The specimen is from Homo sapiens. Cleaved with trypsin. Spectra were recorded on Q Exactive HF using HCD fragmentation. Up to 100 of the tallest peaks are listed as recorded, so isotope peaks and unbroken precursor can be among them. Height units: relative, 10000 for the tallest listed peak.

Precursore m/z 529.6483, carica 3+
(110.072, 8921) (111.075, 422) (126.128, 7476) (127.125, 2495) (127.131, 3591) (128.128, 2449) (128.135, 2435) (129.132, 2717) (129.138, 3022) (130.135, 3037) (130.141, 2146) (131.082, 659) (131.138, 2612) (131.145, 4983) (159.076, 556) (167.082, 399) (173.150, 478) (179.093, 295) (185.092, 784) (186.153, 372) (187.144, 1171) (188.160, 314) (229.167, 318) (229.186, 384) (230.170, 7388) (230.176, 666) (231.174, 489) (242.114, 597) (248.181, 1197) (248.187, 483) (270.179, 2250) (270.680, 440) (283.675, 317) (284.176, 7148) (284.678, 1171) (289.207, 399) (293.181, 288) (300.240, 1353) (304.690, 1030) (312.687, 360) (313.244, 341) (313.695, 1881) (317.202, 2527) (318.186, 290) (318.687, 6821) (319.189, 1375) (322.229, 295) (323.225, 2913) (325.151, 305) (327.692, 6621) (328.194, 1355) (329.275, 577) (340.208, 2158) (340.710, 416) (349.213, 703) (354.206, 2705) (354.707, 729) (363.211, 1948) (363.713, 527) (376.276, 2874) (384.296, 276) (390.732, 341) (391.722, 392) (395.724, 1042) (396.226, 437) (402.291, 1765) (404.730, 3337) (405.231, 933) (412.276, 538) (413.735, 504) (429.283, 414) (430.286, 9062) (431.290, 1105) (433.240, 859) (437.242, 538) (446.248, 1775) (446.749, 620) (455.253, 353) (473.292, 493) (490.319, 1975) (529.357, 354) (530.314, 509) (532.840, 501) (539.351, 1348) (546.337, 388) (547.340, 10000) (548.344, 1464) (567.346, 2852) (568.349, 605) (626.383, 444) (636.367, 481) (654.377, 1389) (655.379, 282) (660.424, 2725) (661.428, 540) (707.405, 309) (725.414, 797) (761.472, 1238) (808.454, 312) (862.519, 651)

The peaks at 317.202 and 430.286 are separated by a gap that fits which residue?
The residue mass of leucine or isoleucine (L/I) is 113.084, which matches the gap of 113.084.

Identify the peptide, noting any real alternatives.
1. [TMT6plex]-SLHSATTIGNK[TMT6plex] - firm, 99%

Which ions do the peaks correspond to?
376.28 y1, 490.32 y2, 547.34 y3, 660.42 y4, 761.47 y5, 862.52 y6, 317.20 b1, 430.29 b2, 567.35 b3, 284.18 b3++, 654.38 b4, 327.69 b4++, 725.41 b5, 363.21 b5++, 413.74 b6++, 473.29 y2-NH3, 412.28 b2-H2O, 636.37 b4-H2O, 318.69 b4-H2O++, 707.41 b5-H2O, 354.21 b5-H2O++, 808.45 b6-H2O, 404.73 b6-H2O++, 455.25 b7-H2O++, 289.21 a1, 402.29 a2, 539.35 a3, 626.38 a4, 131.08 int SA-CO, 159.08 int SA, 110.07 Imm-H, 230.17 intact tag, 126.13 reporter ion, 127.13 reporter ion, 127.13 reporter ion, 128.13 reporter ion, 128.14 reporter ion, 129.13 reporter ion, 129.14 reporter ion, 130.14 reporter ion, 130.14 reporter ion, 131.14 reporter ion, 131.15 reporter ion, 111.08 Imm-H M+1, 231.17 intact tag M+1, 284.68 b3++ M+1, 319.19 b4-H2O++ M+1, 328.19 b4++ M+1, 354.71 b5-H2O++ M+1, 363.71 b5++ M+1, 405.23 b6-H2O++ M+1, 431.29 b2 M+1, 548.34 y3 M+1, 568.35 b3 M+1, 655.38 b4 M+1, 661.43 y4 M+1

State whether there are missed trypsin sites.
Zero.

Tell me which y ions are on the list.
y1, y2, y3, y4, y5 and y6.